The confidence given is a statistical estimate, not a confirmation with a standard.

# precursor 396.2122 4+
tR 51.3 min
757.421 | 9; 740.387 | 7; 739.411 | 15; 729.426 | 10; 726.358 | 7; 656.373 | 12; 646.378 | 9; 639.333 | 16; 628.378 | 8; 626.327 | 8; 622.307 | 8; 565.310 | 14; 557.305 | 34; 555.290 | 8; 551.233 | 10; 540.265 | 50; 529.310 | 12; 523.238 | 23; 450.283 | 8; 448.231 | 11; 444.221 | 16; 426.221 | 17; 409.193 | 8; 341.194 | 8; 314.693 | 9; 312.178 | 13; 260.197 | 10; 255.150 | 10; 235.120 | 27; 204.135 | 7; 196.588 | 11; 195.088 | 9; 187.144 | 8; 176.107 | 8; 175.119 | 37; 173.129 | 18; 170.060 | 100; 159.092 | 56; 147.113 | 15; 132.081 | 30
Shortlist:
#1 WLTRGEVTVNNHR | 0.99
Intensity explained: 37%
Protein: Outer membrane autotransporter barrel domain protein (HMPREF0397_1639, D5REK4)
Organism: Fusobacterium nucleatum
Observed mass: 1580.820 Da
Peak labels:
159.092: imm(W)
175.119: y1
312.178: y2
409.193: y3-NH3
426.221: y3
444.221: TRGE internal
523.238: y4-NH3
540.265: y4
622.307: y5-NH3
639.333: y5
726.358: b6-NH3
740.387: y6

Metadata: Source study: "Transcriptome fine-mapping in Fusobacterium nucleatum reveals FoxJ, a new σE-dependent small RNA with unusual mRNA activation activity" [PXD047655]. Sample from Fusobacterium nucleatum subsp. nucleatum ATCC 23726. Experimental condition: strain: ATCC 23726; material: cells; genome: NZ_CP028109.1. enzyme=trypsin. Acquisition details: instrument Orbitrap Fusion, fragmentation HCD.